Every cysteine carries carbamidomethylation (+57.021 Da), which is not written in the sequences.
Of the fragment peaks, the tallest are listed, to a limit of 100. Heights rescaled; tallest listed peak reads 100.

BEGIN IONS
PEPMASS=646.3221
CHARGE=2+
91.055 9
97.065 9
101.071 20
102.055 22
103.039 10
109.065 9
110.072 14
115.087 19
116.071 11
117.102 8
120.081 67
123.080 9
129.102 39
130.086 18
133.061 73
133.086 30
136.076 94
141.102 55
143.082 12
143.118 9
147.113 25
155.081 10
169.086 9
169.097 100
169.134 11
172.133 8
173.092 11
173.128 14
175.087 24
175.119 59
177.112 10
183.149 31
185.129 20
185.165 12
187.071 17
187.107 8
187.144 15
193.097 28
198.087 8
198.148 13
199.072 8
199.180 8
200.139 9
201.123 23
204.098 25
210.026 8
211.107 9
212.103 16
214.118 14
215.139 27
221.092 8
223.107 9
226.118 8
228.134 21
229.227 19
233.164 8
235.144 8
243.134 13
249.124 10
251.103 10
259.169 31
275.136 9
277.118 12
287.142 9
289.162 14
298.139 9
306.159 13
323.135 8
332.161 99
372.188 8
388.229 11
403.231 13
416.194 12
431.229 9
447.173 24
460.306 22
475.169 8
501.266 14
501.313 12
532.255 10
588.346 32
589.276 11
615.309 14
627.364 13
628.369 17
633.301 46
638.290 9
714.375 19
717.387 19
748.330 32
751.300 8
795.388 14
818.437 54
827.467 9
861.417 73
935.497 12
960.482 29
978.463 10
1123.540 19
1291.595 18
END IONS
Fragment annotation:
* 175.119 = y(1)+ +R
* 306.159 = y(2)+ +M
* 532.255 = y(4)+ +PE
* 633.301 = y(5)+ +T
* 748.330 = y(6)+ +D
* 861.417 = y(7)+ +L
* 960.482 = y(8)+ +V
* 1123.540 = y(9)+ +Y
* 169.097 = b(2)+ +(+26)-AA
* 332.161 = b(3)+ +Y
* 431.229 = b(4)+ +V
* 589.276 = y(10)-NH3++
* 141.102 = a(2)+
* 403.231 = a(4)+
* 102.055 = immonium E
* 136.076 = immonium Y
Possible identities: {"(+26)-AAYVLDTPEMR": "fairly confident, 85%"}
Mods: an acetaldehyde adduct on the N-terminus | Calculated monoisotopic mass: 1290.6278 Da | Precursor error: +1.4 ppm | Intensity explained: 34% | Backbone bonds with an ion: 8 of 10 | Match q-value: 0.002 | Observed mass: 1290.630 Da | Stretches of unproven order: A1-A2, P8-E9

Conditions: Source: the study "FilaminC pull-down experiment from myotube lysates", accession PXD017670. The study's record names Homo sapiens and Mus musculus. Protein cleavage by trypsin. Analysis was carried out on Q Exactive. Fragments with a clear isotope pattern were recalculated as singly charged ions.